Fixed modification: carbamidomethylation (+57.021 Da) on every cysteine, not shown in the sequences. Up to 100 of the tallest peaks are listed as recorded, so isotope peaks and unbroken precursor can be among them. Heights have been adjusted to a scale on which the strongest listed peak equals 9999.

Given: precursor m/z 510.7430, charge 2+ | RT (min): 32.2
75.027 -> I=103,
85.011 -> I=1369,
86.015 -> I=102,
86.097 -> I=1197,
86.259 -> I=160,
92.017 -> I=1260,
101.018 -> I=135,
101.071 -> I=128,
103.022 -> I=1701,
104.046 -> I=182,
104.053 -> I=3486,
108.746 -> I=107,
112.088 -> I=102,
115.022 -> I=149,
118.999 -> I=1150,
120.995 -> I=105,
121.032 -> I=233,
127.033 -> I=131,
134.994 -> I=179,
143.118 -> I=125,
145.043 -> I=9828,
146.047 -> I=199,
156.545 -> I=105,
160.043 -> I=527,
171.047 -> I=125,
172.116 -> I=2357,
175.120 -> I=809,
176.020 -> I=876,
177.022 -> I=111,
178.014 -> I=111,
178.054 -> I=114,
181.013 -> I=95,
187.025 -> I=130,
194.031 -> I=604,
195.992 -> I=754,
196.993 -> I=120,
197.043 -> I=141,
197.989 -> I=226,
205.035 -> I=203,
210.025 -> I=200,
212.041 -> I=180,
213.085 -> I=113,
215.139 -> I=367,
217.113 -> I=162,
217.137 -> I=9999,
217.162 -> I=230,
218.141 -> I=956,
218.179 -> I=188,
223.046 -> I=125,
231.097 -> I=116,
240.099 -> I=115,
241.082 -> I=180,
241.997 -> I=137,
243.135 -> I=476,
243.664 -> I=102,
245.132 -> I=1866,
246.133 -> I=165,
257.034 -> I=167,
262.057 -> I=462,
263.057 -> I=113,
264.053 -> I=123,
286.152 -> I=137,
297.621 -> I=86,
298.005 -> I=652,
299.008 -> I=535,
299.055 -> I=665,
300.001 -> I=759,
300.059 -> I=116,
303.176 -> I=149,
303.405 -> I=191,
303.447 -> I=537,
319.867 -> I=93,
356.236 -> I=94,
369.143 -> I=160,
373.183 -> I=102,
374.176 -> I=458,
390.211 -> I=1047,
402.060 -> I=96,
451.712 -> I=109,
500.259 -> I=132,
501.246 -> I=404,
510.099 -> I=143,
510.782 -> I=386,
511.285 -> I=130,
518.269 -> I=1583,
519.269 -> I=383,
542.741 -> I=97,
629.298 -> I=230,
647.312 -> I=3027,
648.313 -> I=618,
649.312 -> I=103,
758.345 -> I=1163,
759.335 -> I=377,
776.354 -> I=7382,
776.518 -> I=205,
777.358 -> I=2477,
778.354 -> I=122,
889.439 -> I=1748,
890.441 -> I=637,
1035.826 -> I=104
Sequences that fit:
  MLEEQSQR, 99%
Modified residues: none; Formula: C40H69N13O16S; Calculated monoisotopic mass: 1019.4706 Da; Matched intensity: 57%; Bonds covered: 7 of 7; Source protein: Exosome complex component 10 homolog (Dvir\GJ23053, B4M173); Taxon: Drosophila virilis; Precursor neutral mass: 1019.471 Da
Peak assignments: 86.097 (imm. L/I), 101.071 (imm. Q), 104.053 (imm. M), 112.088 (imm. R-NH3), 175.120 (y1), 215.139 (int LE-CO), 217.137 (a2), 218.141 (a2 iso1), 243.135 (int LE), 245.132 (b2), 246.133 (b2 iso1), 286.152 (y2-NH3), 303.176 (y2), 373.183 (y3-NH3), 374.176 (b3), 390.211 (y3), 500.259 (y4-H2O), 501.246 (y4-NH3), 518.269 (y4), 519.269 (y4 iso1), 629.298 (y5-H2O), 647.312 (y5), 648.313 (y5 iso1), 649.312 (y5 iso2), 758.345 (y6-H2O), 759.335 (y6-NH3), 776.354 (y6), 777.358 (y6 iso1), 889.439 (y7), 890.441 (y7 iso1)

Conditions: The sample is from Drosophila virilis. Enzyme: trypsin. The measurements used Q Exactive HF as the mass spectrometer and HCD for fragmentation.